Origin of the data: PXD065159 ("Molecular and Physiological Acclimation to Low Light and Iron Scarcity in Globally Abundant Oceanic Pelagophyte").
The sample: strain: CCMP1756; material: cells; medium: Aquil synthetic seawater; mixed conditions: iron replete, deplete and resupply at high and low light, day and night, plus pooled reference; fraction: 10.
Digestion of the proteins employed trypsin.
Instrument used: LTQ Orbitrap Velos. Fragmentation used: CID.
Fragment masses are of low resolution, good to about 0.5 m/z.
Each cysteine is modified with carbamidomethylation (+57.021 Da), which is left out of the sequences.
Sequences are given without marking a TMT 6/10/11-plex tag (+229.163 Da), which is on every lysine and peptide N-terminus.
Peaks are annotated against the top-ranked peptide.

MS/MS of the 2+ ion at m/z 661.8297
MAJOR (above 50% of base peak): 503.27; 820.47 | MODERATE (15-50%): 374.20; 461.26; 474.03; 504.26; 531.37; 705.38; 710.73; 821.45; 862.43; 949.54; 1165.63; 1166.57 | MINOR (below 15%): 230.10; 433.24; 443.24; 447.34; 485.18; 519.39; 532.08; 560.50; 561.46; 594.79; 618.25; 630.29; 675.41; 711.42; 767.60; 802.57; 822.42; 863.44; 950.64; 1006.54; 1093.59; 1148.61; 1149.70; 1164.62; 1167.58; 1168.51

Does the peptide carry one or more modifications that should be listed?
No reportable modification.

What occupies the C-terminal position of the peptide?
R (arginine).

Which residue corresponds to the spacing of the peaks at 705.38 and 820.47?
Here the gap is 115.09, a match for aspartate (D) with its residue mass of 115.03.

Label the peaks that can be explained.
  374.20 y3 or b2
  433.24 a3
  443.24 b3-H2O
  461.26 b3
  485.18 y4-H2O
  503.27 y4
  504.26 y4 M+1
  618.25 y5
  705.38 b5
  820.47 b6
  821.45 b6 M+1
  862.43 y7
  863.44 y7 M+1
  949.54 y8 or b7
  1006.54 y9
  1148.61 b9
  1149.70 b9 M+1

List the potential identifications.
{"SGSPFDEQAR": "confident, 99%"}